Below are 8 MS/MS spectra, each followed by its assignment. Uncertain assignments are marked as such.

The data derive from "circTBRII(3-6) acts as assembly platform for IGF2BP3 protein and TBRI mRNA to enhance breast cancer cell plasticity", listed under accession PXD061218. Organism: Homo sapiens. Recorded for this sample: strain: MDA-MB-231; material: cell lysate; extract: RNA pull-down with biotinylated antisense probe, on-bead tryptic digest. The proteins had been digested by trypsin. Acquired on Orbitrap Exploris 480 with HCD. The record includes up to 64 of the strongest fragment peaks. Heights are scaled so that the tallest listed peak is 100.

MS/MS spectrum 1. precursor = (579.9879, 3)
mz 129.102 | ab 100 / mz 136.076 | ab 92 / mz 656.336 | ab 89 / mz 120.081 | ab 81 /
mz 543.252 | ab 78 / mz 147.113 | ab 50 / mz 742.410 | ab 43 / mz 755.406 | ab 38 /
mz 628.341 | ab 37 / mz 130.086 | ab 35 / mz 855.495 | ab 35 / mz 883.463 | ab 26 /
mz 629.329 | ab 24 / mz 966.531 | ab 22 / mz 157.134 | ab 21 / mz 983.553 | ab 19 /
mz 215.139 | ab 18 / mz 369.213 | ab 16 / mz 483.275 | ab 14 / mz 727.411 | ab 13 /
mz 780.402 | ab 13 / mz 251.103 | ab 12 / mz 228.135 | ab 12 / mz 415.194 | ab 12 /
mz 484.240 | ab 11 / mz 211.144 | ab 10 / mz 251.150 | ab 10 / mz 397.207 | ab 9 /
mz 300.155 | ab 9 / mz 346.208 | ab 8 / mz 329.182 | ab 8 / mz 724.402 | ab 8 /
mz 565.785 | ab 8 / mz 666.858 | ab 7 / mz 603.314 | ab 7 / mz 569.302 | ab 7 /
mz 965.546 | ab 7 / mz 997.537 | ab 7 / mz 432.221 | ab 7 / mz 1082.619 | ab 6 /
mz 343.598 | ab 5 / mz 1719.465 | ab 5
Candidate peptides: {"REEQIVQLLN[Ammonia-loss]SVQAK": "more likely than not"}
Fragment matches: 129.102 = y1-H2O; 656.336 = b5; 543.252 = b4; 147.113 = y1; 742.410 = y7; 755.406 = b6; 628.341 = a5; 130.086 = y1-NH3; 855.495 = y8; 883.463 = b7; 629.329 = y6; 966.531 = y9-NH3; 983.553 = y9; 483.275 = y9-H2O 2+; 727.411 = a6; 228.135 = internal VQ; 415.194 = b3; 397.207 = internal LN[Ammonia-loss]SV; 346.208 = y3; 329.182 = y3-NH3; 724.402 = y7-H2O; 965.546 = y9-H2O; 1082.619 = y10

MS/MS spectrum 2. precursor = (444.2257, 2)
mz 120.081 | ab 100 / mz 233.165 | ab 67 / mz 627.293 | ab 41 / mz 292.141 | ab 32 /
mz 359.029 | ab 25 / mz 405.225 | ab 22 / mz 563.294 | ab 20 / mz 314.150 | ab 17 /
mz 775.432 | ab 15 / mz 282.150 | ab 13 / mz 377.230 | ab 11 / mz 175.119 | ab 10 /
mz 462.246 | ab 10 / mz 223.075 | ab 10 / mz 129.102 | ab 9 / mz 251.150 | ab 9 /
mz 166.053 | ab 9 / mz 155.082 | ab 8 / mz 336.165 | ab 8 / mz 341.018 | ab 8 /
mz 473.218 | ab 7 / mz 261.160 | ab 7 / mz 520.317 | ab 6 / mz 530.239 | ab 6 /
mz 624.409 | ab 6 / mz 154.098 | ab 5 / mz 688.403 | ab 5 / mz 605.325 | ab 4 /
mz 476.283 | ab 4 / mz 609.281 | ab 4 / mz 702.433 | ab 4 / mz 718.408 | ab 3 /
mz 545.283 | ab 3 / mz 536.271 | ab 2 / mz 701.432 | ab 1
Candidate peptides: {"FLPGHLGM[Oxidation]": "almost certain"}
Fragment matches: 120.081 = imm F; 233.165 = a2; 627.293 = y6; 292.141 = internal PGH; 405.225 = internal LPGH; 563.294 = y6-CH4SO; 314.150 = y6 2+; 282.150 = y6-CH4SO 2+; 462.246 = internal PGHLG; 223.075 = y2; 251.150 = internal HL; 166.053 = y1; 155.082 = internal PG; 473.218 = y4; 261.160 = b2; 530.239 = y5

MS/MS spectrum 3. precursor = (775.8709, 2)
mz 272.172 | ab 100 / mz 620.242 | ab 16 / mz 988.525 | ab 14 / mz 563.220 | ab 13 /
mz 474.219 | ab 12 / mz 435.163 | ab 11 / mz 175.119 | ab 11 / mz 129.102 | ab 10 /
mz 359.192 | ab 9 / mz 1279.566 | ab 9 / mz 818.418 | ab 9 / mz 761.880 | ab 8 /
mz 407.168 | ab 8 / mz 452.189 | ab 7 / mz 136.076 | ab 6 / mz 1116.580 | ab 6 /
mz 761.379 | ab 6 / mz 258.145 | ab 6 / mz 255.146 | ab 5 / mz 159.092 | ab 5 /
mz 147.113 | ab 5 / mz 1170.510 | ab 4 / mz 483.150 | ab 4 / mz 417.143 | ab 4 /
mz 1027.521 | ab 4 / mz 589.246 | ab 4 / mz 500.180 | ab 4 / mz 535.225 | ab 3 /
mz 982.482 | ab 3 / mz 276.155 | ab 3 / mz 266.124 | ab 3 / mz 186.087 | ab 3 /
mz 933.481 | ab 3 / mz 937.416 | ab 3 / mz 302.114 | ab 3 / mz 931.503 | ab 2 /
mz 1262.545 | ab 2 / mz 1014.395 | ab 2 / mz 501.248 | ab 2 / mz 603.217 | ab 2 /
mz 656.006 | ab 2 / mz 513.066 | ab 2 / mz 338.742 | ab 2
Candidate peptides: {"AN[Ammonia-loss]EHQGIGFLNDPR": "about even", "ANEHQ[Ammonia-loss]GIGFLNDPR": "less likely"}
Fragment matches, taking the likeliest candidate: 272.172 = y2; 620.242 = b6; 988.525 = y9; 563.220 = b5; 435.163 = b4; 175.119 = y1; 1279.566 = b12; 818.418 = y7; 407.168 = a4; 452.189 = internal EHQG; 1116.580 = y10; 255.146 = y2-NH3; 535.225 = a5; 266.124 = internal HQ; 186.087 = internal QG; 937.416 = b9; 931.503 = y8; 1262.545 = b12-NH3; 501.248 = y4; 603.217 = b6-NH3

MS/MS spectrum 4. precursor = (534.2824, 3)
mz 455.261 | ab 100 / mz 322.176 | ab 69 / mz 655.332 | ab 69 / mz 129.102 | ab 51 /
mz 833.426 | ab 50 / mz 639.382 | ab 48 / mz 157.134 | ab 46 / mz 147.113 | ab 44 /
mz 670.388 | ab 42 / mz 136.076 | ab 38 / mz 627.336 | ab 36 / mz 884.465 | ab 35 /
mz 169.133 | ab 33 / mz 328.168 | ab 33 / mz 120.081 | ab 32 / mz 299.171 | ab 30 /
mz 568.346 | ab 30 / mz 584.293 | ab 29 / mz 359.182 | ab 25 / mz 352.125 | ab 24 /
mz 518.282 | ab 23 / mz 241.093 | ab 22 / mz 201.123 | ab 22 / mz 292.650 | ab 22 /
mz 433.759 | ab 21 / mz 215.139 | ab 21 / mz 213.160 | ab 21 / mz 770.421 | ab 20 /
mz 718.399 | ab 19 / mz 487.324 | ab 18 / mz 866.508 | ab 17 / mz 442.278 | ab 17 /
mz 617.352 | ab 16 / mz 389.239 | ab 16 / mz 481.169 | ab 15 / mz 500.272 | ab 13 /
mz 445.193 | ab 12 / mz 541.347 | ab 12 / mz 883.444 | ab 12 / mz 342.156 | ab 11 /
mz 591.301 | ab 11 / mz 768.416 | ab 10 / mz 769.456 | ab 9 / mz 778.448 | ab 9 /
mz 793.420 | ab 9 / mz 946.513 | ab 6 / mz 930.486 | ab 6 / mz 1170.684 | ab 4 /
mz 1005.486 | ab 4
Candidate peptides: {"W[Oxidation]RPQALDTVELEK": "more likely than not"}
Fragment matches: 655.332 = b5; 129.102 = y1-H2O; 833.426 = y7; 147.113 = y1; 627.336 = a5; 328.168 = b5 2+; 584.293 = b4; 359.182 = b2; 518.282 = y4; 292.650 = b4 2+; 718.399 = y6; 617.352 = y5; 389.239 = y3; 500.272 = y4-H2O; 445.193 = internal DTVE; 883.444 = b7; 342.156 = b2-NH3; 768.416 = b6; 946.513 = y8

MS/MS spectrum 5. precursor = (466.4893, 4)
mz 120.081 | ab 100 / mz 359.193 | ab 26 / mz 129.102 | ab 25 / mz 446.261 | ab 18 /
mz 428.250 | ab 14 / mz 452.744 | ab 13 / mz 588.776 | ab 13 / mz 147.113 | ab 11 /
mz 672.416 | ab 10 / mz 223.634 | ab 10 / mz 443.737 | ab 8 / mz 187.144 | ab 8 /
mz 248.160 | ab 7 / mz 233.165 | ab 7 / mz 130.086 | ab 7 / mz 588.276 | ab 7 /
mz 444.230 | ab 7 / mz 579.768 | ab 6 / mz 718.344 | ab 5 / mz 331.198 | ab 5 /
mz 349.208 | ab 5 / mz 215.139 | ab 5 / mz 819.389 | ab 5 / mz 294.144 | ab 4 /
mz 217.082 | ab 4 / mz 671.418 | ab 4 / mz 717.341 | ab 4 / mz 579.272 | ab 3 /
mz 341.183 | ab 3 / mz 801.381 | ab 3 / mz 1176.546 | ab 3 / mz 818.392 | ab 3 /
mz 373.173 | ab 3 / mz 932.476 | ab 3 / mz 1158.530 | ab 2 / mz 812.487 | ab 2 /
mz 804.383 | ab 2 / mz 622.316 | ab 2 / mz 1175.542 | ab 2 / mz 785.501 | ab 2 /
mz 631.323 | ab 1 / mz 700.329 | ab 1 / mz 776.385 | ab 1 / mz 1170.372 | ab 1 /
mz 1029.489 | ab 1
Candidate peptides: unassigned

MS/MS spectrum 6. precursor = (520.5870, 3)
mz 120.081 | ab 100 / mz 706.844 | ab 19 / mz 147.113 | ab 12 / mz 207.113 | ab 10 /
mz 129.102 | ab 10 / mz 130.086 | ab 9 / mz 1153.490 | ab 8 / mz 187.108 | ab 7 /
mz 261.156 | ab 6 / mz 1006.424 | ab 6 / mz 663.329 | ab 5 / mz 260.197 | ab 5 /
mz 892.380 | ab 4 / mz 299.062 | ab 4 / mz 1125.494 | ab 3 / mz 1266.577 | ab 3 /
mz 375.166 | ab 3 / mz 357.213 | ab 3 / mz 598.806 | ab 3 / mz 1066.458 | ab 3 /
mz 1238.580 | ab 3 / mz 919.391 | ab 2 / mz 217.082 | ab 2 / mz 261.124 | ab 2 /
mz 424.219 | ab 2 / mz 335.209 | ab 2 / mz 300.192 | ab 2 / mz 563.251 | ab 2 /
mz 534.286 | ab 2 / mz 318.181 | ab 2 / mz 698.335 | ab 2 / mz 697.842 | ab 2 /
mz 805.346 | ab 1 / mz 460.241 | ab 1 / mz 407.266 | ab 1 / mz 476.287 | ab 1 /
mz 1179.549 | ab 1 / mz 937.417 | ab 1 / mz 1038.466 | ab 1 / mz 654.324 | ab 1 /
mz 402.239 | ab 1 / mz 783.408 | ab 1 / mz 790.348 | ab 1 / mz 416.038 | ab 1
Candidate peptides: {"FSEEQRFNN[Deamidated]FLK": "highly likely", "FSEEQRFN[Deamidated]NFLK": "less likely"}
Fragment matches, taking the likeliest candidate: 120.081 = imm F; 706.844 = y11 2+; 147.113 = y1; 207.113 = a2; 129.102 = y1-H2O; 130.086 = y1-NH3; 1153.490 = b9; 663.329 = y10 2+; 260.197 = y2; 1125.494 = a9; 598.806 = y9 2+; 217.082 = internal SE; 534.286 = y8 2+; 698.335 = y11-NH3 2+; 697.842 = y11-H2O 2+; 407.266 = y3; 1038.466 = b8; 654.324 = y10-H2O 2+; 783.408 = y6

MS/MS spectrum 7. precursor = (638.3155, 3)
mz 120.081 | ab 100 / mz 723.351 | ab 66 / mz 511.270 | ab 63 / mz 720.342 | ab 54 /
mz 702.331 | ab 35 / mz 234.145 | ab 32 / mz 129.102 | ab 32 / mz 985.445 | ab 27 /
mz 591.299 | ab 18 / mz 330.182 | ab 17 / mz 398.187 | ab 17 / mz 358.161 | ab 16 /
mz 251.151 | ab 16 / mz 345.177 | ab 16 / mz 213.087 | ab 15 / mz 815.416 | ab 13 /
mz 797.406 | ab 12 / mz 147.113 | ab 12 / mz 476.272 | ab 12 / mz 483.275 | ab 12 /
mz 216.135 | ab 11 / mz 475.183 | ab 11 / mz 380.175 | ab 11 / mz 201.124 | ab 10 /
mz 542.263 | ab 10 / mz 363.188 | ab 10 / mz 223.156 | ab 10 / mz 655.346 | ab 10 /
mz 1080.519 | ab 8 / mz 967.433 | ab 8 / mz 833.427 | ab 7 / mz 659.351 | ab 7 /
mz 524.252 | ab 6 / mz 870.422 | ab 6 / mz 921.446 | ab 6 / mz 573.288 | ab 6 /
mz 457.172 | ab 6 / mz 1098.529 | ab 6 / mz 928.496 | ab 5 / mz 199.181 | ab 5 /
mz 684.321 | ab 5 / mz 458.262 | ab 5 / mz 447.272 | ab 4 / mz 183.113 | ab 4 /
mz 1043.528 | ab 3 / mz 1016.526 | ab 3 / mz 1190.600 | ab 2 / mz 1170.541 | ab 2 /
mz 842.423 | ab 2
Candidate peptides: {"HLM[Oxidation]LPDFDLLE[Dehydrated]DIESK": "more likely than not", "HLM[Oxidation]LPDFDLLED[Dehydrated]IESK": "less likely"}
Fragment matches, taking the likeliest candidate: 120.081 = imm F; 723.351 = b6; 511.270 = b4; 702.331 = y6; 234.145 = y2; 129.102 = y1-H2O; 985.445 = b8; 591.299 = y5; 398.187 = b3; 358.161 = internal DIE; 251.151 = b2; 345.177 = y3-H2O; 213.087 = internal PD; 815.416 = y7; 797.406 = y7-H2O; 147.113 = y1; 476.272 = y4; 483.275 = a4; 216.135 = y2-H2O; 475.183 = internal PDFD; 380.175 = b3-H2O; 363.188 = y3; 223.156 = a2; 1080.519 = b9-H2O; 967.433 = b8-H2O; 659.351 = b6-CH4SO; 870.422 = b7; 921.446 = b8-CH4SO; 573.288 = y5-H2O; 1098.529 = b9; 928.496 = y8; 684.321 = y6-H2O; 458.262 = y4-H2O; 447.272 = b4-CH4SO; 1043.528 = y9; 1190.600 = y10; 842.423 = a7

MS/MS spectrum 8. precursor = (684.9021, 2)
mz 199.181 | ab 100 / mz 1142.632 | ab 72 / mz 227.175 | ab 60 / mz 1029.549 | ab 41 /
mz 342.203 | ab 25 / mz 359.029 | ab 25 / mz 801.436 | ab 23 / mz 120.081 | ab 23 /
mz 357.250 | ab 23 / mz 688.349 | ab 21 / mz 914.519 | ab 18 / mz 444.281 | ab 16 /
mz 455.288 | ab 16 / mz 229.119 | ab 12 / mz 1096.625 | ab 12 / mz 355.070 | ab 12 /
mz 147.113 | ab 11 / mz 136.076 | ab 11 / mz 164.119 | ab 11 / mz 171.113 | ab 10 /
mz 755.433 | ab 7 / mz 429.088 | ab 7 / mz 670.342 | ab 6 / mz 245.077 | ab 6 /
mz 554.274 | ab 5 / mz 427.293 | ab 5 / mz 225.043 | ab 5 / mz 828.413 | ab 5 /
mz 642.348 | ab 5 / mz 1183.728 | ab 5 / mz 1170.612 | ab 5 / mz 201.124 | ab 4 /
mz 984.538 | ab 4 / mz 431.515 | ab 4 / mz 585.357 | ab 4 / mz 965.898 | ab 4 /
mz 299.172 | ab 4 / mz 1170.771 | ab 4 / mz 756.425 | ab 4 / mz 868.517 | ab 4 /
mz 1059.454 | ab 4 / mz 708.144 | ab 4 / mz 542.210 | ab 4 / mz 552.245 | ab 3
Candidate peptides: {"IILDLIS[Formyl]ESPIK": "highly likely"}
Fragment matches: 199.181 = a2; 1142.632 = y10; 227.175 = b2; 1029.549 = y9; 342.203 = internal ILD; 801.436 = y7; 357.250 = y3; 688.349 = y6; 914.519 = y8; 444.281 = y4; 455.288 = b4; 229.119 = internal LD; 147.113 = y1; 670.342 = y6-H2O; 245.077 = internal S[Formyl]E; 427.293 = a4; 201.124 = internal LD-CO